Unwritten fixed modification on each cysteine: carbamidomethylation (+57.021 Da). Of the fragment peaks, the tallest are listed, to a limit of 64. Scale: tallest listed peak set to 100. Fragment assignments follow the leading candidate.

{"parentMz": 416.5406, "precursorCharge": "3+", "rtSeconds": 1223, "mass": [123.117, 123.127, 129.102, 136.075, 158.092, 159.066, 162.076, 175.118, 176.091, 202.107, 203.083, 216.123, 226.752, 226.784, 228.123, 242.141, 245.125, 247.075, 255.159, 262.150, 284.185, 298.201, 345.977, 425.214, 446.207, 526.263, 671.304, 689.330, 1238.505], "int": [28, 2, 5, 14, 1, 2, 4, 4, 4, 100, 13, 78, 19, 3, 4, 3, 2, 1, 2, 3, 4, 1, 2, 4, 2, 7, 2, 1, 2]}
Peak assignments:
136.075: imm Y
158.092: y1-17
175.118: y1
245.125: y2-17
262.150: y2
425.214: y3
446.207: b4
526.263: y4
671.304: y5-18
689.330: y5
Candidate: AKMDIYTYSR 0.90
PTMs: none | Molecular formula: C55H86N14O17S | Backbone bonds with an ion: 6 of 9 | Source protein: BATXPLA5 (A0A1L8D602) | Precursor neutral mass: 1246.600 Da | Termini: one end was not made by the enzyme | Residues the ladder does not order: A1-D4

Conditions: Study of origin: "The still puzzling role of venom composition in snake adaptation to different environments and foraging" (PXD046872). Experimental condition: material: venom (pooled per species); extract: in-solution tryptic digest (FASP); setting: wild-caught, Amazon rainforest. For digestion, trypsin was used. Spectra from Orbitrap Exploris 480.